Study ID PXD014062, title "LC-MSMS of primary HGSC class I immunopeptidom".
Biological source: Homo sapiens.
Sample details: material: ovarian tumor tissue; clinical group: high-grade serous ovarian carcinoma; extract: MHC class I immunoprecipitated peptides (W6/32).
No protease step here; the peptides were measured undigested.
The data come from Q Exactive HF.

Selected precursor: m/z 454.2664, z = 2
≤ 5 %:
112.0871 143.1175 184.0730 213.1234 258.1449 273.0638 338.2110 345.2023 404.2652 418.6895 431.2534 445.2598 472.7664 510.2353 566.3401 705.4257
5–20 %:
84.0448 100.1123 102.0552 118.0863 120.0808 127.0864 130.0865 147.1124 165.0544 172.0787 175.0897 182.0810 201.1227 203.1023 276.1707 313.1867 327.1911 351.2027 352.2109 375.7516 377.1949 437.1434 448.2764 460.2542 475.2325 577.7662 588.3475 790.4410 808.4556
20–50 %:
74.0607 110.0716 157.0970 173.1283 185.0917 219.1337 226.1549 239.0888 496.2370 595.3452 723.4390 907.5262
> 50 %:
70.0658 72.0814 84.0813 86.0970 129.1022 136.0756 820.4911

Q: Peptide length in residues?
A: Length: 8 residues.

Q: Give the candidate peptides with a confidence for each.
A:
  SPKFKTTV | 99%

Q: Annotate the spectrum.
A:
m/z 118.0863: y1
m/z 219.1337: y2
m/z 448.2764: y4
m/z 595.3452: y5
m/z 723.4390: y6
m/z 820.4911: y7
m/z 185.0917: b2
m/z 313.1867: b3
m/z 460.2542: b4
m/z 588.3475: b5
m/z 345.2023: b6++
m/z 790.4410: b7
m/z 201.1227: y2-H2O
m/z 431.2534: y4-NH3
m/z 705.4257: y6-H2O
m/z 157.0970: a2
m/z 445.2598: parent-H2O++
m/z 907.5262: parent
m/z 404.2652: KFK internal
m/z 70.0658: imm P
m/z 72.0814: imm V
m/z 74.0607: imm T
m/z 84.0813: imm K-NH3
m/z 120.0808: imm F

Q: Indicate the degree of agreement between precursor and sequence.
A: By calculation the m/z is 454.2660, which means an error of +0.9 ppm.

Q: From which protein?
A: AP-1 complex subunit mu-1 (AP1M1, Q9BXS5), residues 322 to 329.